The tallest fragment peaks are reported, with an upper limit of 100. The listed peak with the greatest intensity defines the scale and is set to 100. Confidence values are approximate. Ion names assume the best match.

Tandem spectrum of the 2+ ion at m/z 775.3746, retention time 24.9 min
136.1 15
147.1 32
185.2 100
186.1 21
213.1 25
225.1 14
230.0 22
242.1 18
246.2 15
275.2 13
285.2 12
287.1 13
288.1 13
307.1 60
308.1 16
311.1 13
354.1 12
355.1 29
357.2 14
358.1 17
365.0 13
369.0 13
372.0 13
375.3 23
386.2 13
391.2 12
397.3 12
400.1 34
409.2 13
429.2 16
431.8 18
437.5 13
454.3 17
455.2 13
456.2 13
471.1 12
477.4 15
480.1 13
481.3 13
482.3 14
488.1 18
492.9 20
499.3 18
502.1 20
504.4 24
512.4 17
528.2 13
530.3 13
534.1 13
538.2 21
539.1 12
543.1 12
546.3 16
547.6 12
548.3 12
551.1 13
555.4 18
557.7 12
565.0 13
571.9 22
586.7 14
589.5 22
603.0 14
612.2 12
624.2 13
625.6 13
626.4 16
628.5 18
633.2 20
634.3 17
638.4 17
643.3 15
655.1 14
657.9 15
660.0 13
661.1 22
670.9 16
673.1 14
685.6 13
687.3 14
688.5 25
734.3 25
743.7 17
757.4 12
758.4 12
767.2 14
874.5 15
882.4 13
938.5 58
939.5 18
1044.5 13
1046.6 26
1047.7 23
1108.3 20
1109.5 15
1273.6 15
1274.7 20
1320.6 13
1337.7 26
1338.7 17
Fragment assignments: 147.1 is y1 | 246.2 is y2 | 375.3 is y3 | 504.4 is y4 | 633.2 is y5 | 734.3 is y6 | 938.5 is y8 | 1108.3 is y10 | 1337.7 is y12 | 213.1 is b2 | 499.3 is b5 | 1046.6 is b10 | 482.3 is b5-17 | 185.2 is a2 | 612.2 is b6 or y11^2+ | 939.5 is y8 M+1 | 1109.5 is y10 M+1 | 1338.7 is y12 M+1
Likeliest peptide: VIDNGLGM(ox)TEEEVK
Conf.: 99%
Modified residues: oxidation on M8; Molecular formula: C64H108N16O26S; Error: +0.3 ppm; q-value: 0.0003; Source protein: Heat shock protein Hsp90 (Ccel_0492, B8I6I2); Location: 77-90; Protein's organism: Ruminiclostridium cellulolyticum; Precursor neutral mass: 1548.735 Da

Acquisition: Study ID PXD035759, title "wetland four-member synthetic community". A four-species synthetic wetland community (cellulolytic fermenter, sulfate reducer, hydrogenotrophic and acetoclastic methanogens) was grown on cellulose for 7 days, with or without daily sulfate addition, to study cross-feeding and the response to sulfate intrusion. Conditions of this sample: organism: Ruminiclostridium cellulolyticum + Desulfovibrio vulgaris + Methanospirillum hungatei + Methanosaeta concilii; strain: H10 + Hildenborough + JF-1 + GP6; material: cells (quad-culture cell pellet); medium: modified VM medium with 10 g/L cellulose. The digest was prepared with trypsin. For these measurements the instrument was LTQ Orbitrap Elite and fragmentation was done by HCD. Fragment tolerance: 0.5 m/z.